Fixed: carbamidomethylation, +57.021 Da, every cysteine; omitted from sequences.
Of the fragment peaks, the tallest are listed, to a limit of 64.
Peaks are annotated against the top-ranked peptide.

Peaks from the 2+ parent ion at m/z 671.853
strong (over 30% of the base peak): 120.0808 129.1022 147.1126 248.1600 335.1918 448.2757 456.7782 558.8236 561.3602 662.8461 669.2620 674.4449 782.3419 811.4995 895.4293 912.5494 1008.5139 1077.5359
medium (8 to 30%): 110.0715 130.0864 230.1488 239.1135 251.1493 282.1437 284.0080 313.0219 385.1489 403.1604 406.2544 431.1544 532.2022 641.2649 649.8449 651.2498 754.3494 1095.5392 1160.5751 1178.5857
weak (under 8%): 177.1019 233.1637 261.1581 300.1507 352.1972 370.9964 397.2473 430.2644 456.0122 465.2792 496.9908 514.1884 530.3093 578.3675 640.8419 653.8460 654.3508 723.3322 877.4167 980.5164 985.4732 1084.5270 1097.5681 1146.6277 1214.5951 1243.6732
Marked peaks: 147.11 [y1 +K]; 248.16 [y2 +T]; 335.19 [y3 +S]; 448.28 [y4 +L]; 561.36 [y5 +L]; 674.44 [y6 +I]; 811.50 [y7 +H]; 406.25 [y7^2]; 912.55 [y8 +T]; 456.78 [y8^2]; 530.31 [y9^2 +F]; 558.82 [y10^2 +G]; 431.15 [b4]; 532.20 [b5 +T]; 669.26 [b6 +H]; 782.34 [b7 +I]; 895.43 [b8 +L]; 1008.51 [b9 +L]; 1095.54 [b10 +S]; 129.10 [y1-H2O]; 130.09 [y1-NH3]; 230.15 [y2-H2O]; 430.26 [y4-H2O]; 397.25 [y7-H2O^2]; 514.19 [b5-H2O]; 651.25 [b6-H2O]; 877.42 [b8-H2O]; 1077.54 [b10-H2O]; 1178.59 [b11-H2O]; 403.16 [a4]; 641.26 [a6]; 754.35 [a7]; 980.52 [a9]; 662.85 [precursor-H2O^2]; 239.11 [int. TH]; 251.15 [int. HI]; 352.20 [int. THI]; 465.28 [int. THIL]; 110.07 [imm. H]; 120.08 [imm. F]
Best match: (-17.03)-QDGFTHILLSTK
Confidence in the match: almost certain
Modifications: cyclisation to pyroglutamate on the N-terminus
Formula: C61H95N15O19
Bond coverage: 10 of 11
Protein's organism: Homo sapiens

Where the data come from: Taxon: Homo sapiens. For digestion, trypsin was used. Fragmentation = HCD.